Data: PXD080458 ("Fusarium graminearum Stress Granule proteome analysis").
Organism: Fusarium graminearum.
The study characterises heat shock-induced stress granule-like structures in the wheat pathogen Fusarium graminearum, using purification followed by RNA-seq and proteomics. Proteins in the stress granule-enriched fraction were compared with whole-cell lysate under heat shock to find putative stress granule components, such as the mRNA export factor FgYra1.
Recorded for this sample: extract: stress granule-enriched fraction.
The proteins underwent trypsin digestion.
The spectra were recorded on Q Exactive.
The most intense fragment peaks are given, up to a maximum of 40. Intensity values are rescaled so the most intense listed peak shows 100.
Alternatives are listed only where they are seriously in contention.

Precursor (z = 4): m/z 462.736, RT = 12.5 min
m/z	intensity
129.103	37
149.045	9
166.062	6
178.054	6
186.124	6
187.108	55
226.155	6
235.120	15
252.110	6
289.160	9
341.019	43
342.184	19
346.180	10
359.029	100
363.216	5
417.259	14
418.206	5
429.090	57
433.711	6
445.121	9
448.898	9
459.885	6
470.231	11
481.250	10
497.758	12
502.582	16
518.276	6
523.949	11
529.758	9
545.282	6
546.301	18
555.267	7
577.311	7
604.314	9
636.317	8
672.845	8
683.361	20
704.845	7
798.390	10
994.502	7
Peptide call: DVKPHNVM[Oxidation]IDHENRK
Confidence: firm
Alternatives: -
Molecular formula: C77H126N26O25S | Backbone bonds with an ion: 10 of 14 | Measured neutral mass: 1846.915 Da
Fragment assignments: 129.10 y1-H2O, 187.11 a2, 289.16 b5++, 342.18 y5++, 346.18 b6++, 363.22 internal KPH, 417.26 y3, 470.23 y11+++, 497.76 y8-CH4SO++, 502.58 y12+++, 529.76 y8++, 545.28 y13+++, 546.30 y4, 577.31 b5, 604.31 y10-CH4SO++, 636.32 y10++, 672.85 y11-CH4SO++, 683.36 y5, 704.85 y11++, 798.39 y6